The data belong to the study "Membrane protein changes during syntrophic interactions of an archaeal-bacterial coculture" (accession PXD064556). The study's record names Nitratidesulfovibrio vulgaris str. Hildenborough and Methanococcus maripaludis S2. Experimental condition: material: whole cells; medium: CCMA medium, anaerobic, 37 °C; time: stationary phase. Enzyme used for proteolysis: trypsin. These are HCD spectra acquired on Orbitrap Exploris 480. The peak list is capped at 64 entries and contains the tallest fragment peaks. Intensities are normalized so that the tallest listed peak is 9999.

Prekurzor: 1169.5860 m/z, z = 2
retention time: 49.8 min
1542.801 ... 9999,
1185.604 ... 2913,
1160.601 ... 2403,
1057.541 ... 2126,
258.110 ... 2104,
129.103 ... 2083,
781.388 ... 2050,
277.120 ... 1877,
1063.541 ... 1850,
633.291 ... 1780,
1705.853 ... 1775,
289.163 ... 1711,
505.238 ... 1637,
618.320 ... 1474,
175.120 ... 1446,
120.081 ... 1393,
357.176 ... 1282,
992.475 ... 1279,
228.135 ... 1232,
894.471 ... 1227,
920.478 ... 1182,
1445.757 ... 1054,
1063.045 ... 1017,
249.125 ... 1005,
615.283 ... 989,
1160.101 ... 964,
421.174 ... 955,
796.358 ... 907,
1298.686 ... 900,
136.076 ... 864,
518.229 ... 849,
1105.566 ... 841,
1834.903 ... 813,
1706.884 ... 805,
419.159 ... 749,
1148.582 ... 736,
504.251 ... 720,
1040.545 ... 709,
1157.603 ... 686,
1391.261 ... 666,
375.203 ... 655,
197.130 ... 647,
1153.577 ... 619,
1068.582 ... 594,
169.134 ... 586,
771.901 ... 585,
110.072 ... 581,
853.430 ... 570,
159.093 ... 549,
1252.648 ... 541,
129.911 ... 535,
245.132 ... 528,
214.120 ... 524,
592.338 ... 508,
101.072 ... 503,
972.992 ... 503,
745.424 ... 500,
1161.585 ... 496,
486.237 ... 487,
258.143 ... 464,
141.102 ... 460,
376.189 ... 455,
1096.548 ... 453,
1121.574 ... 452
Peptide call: EFVQEYPFIQYLYLTDNR, probability 0.99
PTMs: none
Precursor error: +11.0 ppm
Backbone bonds with an ion: 15 of 17
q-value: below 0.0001
Taxon: Nitratidesulfovibrio vulgaris
Measured neutral mass: 2337.157 Da
What each peak is: y12 at 1542.80 | y9 at 1185.60 | y8 at 1057.54 | int QE at 258.11 | y6 at 781.39 | b2 at 277.12 | b5 at 633.29 | y13 at 1705.85 | y2 at 289.16 | y4 at 505.24 | y5 at 618.32 | y1 at 175.12 | immonium F at 120.08 | int VQE at 357.18 | int VQ at 228.14 | y7 at 894.47 | y11 at 1445.76 | a2 at 249.13 | b5-H2O at 615.28 | int QEY at 421.17 | b6 at 796.36 | y10 at 1298.69 | immonium Y at 136.08 | int QEYP at 518.23 | y14 at 1834.90 | b4 at 504.25 | int FVQ at 375.20 | b9 at 1153.58 | y12++ at 771.90 | y13++ at 853.43 | int PF at 245.13 | immonium Q at 101.07 | y15-H2O++ at 972.99 | b4-H2O at 486.24 | b3 at 376.19 | y17-NH3++ at 1096.55